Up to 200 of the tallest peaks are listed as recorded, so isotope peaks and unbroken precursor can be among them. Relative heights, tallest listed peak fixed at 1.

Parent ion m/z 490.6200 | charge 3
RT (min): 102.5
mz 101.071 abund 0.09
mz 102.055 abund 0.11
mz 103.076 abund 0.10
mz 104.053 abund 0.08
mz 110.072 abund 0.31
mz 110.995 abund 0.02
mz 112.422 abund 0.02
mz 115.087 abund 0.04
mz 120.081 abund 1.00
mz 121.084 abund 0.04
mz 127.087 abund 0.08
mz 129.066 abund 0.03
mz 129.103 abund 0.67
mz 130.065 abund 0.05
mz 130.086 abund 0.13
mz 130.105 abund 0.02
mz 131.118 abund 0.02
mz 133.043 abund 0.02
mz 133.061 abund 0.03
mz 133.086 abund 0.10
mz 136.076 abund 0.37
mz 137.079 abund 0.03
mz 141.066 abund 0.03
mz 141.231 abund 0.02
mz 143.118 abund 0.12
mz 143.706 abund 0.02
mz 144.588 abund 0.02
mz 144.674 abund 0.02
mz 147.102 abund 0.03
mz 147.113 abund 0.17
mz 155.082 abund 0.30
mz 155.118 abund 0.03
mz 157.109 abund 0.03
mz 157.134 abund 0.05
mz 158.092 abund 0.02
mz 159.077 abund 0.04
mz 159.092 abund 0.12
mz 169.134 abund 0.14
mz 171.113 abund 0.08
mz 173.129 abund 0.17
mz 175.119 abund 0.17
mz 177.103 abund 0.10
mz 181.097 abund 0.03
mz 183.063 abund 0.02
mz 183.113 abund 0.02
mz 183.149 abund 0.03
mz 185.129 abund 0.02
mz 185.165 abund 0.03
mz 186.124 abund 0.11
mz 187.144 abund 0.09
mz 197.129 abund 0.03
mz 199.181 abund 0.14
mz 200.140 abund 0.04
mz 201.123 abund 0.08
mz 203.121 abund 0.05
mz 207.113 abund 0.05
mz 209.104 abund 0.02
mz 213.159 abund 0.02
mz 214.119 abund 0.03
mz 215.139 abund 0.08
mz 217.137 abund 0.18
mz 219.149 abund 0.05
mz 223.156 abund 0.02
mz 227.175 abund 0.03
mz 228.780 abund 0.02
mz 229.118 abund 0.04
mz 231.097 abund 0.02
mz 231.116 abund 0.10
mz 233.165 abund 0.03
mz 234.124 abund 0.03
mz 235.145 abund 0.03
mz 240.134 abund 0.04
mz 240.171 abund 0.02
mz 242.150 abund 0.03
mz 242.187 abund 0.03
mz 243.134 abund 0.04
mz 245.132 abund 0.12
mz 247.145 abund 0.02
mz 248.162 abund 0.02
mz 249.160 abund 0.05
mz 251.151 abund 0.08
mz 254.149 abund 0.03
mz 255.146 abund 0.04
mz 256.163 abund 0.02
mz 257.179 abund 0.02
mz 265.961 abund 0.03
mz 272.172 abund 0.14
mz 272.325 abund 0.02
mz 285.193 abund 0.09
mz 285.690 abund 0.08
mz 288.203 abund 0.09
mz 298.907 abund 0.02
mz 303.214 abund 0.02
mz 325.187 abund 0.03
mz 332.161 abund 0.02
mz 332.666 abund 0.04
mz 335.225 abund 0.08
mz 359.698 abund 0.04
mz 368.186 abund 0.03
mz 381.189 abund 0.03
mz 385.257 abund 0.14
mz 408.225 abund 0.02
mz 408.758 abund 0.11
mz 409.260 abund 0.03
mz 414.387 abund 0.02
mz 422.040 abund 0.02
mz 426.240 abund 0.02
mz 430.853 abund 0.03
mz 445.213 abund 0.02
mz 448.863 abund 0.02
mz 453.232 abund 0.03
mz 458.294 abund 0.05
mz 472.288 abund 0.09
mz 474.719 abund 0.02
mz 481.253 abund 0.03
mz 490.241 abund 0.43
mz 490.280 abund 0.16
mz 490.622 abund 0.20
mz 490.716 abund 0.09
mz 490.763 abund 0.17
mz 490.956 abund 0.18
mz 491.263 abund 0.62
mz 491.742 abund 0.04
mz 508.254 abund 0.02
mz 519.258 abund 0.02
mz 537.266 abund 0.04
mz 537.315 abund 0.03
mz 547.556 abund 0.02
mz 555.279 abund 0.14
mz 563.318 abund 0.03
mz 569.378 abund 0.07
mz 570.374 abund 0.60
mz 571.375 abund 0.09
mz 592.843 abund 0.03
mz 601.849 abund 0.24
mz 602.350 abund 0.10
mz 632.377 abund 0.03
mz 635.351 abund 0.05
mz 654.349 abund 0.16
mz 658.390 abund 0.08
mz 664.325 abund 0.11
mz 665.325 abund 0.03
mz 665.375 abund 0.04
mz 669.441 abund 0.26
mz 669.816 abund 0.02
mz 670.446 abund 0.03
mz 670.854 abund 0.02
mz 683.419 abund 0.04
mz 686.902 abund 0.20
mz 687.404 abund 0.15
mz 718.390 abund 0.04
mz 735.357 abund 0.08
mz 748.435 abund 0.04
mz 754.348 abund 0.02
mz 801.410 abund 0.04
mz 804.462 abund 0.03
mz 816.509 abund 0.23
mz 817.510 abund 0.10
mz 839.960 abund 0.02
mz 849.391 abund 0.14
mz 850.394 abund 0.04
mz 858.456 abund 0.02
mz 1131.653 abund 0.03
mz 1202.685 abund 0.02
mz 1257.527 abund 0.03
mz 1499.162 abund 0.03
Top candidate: PGIGTEVFVGKIPR
Probability correct: 0.99
Formula: C68H112N18O18 | Explained intensity: 44% | Cleavages seen: 13 of 13 | Protein: Heterogeneous nuclear ribonucleoprotein R (HNRNPR, O43390) | Location: 161-174 | Species: Homo sapiens | Order not fixed by the main ion series: none
Fragment assignments:
102.055: imm E
120.081: imm F
121.084: imm F isotope
127.087: a2
141.066: GT-18 internal
143.118: GI-28 internal
155.082: b2
157.109: y1-18
158.092: y1-17
159.077: GT internal
171.113: GI internal
175.119: y1
186.124: GK internal
201.123: EV-28 internal
219.149: VF-28 internal
229.118: EV internal
231.097: TE internal
240.171: a3
242.187: KI internal
247.145: VF internal
255.146: y2-17
257.179: y4^2+
272.172: y2
285.193: VGK internal
285.690: y5^2+
325.187: b4
335.225: y6^2+
385.257: y3
408.225: b5-18
408.758: y7^2+
409.260: y7^2+ isotope
426.240: b5
458.294: y8^2+
490.622: p^3+
490.956: p^3+ isotope
537.266: b6-18
555.279: b6
570.374: y5
571.375: y5 isotope
592.843: y11-18^2+
601.849: y11^2+
602.350: y11^2+ isotope
654.349: b7
658.390: y12^2+
669.441: y6
670.446: y6 isotope
686.902: y13^2+
687.404: y13^2+ isotope
801.410: b8
816.509: y7
817.510: y7 isotope
1202.685: y11

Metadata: Species sampled: Homo sapiens. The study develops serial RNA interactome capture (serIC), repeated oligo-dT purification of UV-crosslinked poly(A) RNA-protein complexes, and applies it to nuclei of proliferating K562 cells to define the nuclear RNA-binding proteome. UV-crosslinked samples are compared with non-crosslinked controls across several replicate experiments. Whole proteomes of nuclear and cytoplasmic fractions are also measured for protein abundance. Sample conditions: strain: K562; material: nuclear fraction; extract: total protein; method: nanoLC-MS/MS Q Exactive Plus, data-dependent. Precursor fragmentation: HCD.